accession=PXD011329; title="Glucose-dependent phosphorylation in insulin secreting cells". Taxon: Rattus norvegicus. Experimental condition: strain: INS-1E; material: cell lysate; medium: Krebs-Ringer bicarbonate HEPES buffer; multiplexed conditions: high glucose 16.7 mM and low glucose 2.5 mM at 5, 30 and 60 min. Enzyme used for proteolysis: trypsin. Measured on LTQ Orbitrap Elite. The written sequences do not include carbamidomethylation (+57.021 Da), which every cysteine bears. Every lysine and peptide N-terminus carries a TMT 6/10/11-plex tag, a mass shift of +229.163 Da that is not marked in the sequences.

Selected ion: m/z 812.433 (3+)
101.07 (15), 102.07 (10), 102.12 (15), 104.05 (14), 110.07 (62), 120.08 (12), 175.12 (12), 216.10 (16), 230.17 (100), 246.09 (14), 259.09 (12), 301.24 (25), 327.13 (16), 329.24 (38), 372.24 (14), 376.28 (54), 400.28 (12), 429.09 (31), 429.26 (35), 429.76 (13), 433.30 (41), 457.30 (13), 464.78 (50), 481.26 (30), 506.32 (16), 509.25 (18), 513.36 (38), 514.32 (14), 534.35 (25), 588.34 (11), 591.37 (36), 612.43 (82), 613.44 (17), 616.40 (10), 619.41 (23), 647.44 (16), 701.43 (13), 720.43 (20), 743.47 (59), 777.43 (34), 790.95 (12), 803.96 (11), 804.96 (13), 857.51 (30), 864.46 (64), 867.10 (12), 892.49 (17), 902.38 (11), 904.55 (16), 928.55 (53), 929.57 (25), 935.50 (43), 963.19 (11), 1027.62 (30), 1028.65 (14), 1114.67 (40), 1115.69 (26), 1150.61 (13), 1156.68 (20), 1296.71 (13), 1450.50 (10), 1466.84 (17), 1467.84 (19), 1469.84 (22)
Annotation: 376.28 -> y1, 591.37 -> y3, 777.43 -> y5, 864.46 -> y6, 935.50 -> y7, 329.24 -> b1, 513.36 -> b3, 612.43 -> b4, 743.47 -> b5, 857.51 -> b6, 928.55 -> b7, 1027.62 -> b8, 301.24 -> a1, 216.10 -> internal ASG, 101.07 -> immonium Q, 104.05 -> immonium M, 230.17 -> cleaved tag
ID: VIAVMNAVEESQASGESQK [99%]
Modified residues: only the fixed ones | Explained intensity: 45% | Bond coverage: 12 of 18 | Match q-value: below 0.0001 | Source protein: DNA (cytosine-5)-methyltransferase 3A (Dnmt3a, Q1LZ53) | Residues: 216-234 | Protein's organism: Rattus norvegicus | Neutral mass: 2434.277 Da